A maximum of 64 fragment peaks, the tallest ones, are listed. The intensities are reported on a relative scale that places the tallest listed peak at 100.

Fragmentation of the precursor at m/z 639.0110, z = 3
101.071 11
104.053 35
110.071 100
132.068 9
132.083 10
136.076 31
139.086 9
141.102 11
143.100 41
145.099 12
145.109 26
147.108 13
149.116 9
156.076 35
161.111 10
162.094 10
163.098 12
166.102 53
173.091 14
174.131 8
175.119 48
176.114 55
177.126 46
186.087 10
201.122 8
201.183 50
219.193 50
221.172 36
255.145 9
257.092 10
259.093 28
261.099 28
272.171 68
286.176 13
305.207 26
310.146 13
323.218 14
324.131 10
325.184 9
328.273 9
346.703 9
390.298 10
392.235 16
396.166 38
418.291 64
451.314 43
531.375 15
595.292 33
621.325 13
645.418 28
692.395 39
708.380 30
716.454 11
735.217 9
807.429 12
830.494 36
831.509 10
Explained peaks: 104.053 -> M immonium | 110.071 -> H immonium | 175.119 -> y1 | 255.145 -> y2-NH3 | 272.171 -> y2 | 305.207 -> cleaved tag | 390.298 -> a1 | 418.291 -> b1 | 531.375 -> b2 | 595.292 -> y5 | 645.418 -> b3 | 708.380 -> y6 | 716.454 -> b4 | 807.429 -> y7 | 830.494 -> b5
Putative IDs:
* [+304.2054]-LINANMM[+15.9949]VLGHEPR, 55%
* [+304.2054]-LINANM[+15.9949]MVLGHEPR, 40%
The fragments leave the site open.
Neutral mass: 1914.011 Da

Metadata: The digest was prepared with trypsin. Instrument | Q Exactive.